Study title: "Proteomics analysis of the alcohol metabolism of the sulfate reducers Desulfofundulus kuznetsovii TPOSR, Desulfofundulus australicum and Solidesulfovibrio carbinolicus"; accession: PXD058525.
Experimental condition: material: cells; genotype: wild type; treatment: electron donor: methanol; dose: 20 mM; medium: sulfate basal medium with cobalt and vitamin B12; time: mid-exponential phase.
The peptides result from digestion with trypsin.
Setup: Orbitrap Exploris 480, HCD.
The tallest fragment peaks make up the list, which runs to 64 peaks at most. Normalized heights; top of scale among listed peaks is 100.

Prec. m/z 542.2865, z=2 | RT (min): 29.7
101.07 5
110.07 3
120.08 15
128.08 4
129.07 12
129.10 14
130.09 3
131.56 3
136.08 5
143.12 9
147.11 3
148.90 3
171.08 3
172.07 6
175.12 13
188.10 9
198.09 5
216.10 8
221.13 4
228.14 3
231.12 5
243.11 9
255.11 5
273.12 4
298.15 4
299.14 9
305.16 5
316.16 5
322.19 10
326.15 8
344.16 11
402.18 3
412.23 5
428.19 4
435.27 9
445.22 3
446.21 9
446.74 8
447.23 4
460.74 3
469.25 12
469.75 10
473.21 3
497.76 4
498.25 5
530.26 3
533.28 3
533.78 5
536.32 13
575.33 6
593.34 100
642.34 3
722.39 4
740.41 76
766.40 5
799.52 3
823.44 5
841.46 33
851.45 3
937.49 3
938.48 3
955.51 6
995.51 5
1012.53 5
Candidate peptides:
1. AGNTFGTIFR - confident, 99%
Formula: C49H74N14O14
Explained intensity: 78%
Backbone bonds with an ion: 9 of 9
From protein: Chorismate synthase (aroC, A0A4P6HJH5)
Location: 2-11
Neutral mass: 1082.558 Da
Stretches of unproven order: none
Ion assignments:
101.07 5 a2+
110.07 3 ?
120.08 15 immonium F
128.08 4 ?
129.07 12 b2+
129.10 14 ?
130.09 3 ?
131.56 3 ?
136.08 5 ?
143.12 9 ?
147.11 3 ?
148.90 3 ?
171.08 3 ?
172.07 6 int. GN
175.12 13 y1+
188.10 9 int. NT-CO
198.09 5 int. NT-H2O
216.10 8 int. NT
221.13 4 ?
228.14 3 ?
231.12 5 ?
243.11 9 b3+
255.11 5 int. GNT-H2O
273.12 4 int. GNT
298.15 4 ?
299.14 9 ?
305.16 5 y2-NH3+
316.16 5 a4+
322.19 10 y2+
326.15 8 b4-H2O+
344.16 11 b4+
402.18 3 ?
412.23 5 y7-H2O++
428.19 4 ?
435.27 9 y3+
445.22 3 ?
446.21 9 ?
446.74 8 ?
447.23 4 ?
460.74 3 ?
469.25 12 y8-H2O++
469.75 10 y8-NH3++
473.21 3 b5-H2O+
497.76 4 y9-H2O++
498.25 5 y9-NH3++
530.26 3 ?
533.28 3 precursor-H2O++
533.78 5 precursor-NH3++
536.32 13 y4+
575.33 6 y5-H2O+
593.34 100 y5+
642.34 3 ?
722.39 4 y6-H2O+
740.41 76 y6+
766.40 5 ?
799.52 3 ?
823.44 5 y7-H2O+
841.46 33 y7+
851.45 3 ?
937.49 3 y8-H2O+
938.48 3 y8-NH3+
955.51 6 y8+
995.51 5 y9-NH3+
1012.53 5 y9+